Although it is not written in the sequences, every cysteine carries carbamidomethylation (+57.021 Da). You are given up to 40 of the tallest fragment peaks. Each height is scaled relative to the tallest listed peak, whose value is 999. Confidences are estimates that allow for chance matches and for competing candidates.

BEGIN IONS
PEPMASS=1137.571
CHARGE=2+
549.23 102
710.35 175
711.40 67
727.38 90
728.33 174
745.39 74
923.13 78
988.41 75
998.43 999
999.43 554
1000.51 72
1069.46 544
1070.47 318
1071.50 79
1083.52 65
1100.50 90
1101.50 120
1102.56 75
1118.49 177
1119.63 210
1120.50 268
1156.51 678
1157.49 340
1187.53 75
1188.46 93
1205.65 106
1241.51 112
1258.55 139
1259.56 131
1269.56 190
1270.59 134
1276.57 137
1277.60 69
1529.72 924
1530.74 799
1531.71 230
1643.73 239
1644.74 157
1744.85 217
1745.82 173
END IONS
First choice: TDTIVTNPYLSAPYSDTLFR [0.90]
PTMs: none | Calculated mass: 2273.1216 Da | Matched intensity: 83% | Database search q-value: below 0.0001
Marked peaks:
ion	m/z
b7-H2O	727.38
b7-NH3	728.33
b7	745.39
b9-NH3	988.41
y8	998.43
y8 iso1	999.43
y9	1069.46
y9 iso1	1070.47
b10-H2O	1100.50
b10-NH3	1101.50
b10-NH3 iso1	1102.56
b10	1118.49
y10	1156.51
y10 iso1	1157.49
b11-H2O	1187.53
b11-NH3	1188.46
b11	1205.65
b12-H2O	1258.55
y11	1269.56
y11 iso1	1270.59
b12	1276.57
b12 iso1	1277.60
y13	1529.72
y13 iso1	1530.74
y14	1643.73
y14 iso1	1644.74
y15	1744.85
y15 iso1	1745.82

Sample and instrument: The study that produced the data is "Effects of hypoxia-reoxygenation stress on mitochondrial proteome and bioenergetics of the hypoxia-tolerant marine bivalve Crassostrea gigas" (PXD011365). The sample analysed here came from Magallana gigas. Sample details: material: gill mitochondria; extract: phosphoprotein-enriched mitochondrial proteins. The enzyme used for digestion was trypsin. Fragment tolerance: 0.5 m/z.